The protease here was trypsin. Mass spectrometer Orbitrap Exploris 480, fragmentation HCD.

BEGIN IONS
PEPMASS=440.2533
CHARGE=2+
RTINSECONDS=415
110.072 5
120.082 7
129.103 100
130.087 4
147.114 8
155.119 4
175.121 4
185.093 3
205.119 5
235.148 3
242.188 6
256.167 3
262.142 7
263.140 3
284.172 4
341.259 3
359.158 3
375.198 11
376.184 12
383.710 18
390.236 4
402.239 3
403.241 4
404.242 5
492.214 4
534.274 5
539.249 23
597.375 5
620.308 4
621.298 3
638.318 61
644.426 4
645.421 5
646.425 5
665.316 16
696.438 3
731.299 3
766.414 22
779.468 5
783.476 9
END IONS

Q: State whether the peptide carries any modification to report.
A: No.

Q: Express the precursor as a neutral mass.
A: Result 878.492 Da; calc: (m/z − 1.00728) × 2.

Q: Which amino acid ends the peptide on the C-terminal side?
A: Lysine, K.

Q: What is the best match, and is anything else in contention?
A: IKVYNDK 99%

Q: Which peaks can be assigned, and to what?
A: y1-H2O at 129.10, y5 at 638.32, y4 at 539.25, y6 at 766.41, y6^2 at 383.71, y3 at 376.18, y6-NH3^2 at 375.20, y1 at 147.11, y2 at 262.14, b2 at 242.19, y1-NH3 at 130.09, y5-H2O at 620.31, int. VYND at 492.21, y5-NH3 at 621.30, int. VY at 263.14, b3 at 341.26, y3-NH3 at 359.16

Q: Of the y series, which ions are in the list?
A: y1, y2, y3, y4, y5 and y6.

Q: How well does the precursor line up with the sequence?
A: The theoretical m/z is 440.2504, which gives an error of +6.7 ppm.

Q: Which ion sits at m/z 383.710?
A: At m/z 383.710: y6^2, corresponding to the last 6 residues (KVYNDK), charge 2+.

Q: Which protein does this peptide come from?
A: DUF1722 domain-containing protein (C3Y92_13615, A0A4P6HME1, Solidesulfovibrio carbinolicus), residues 115 to 121.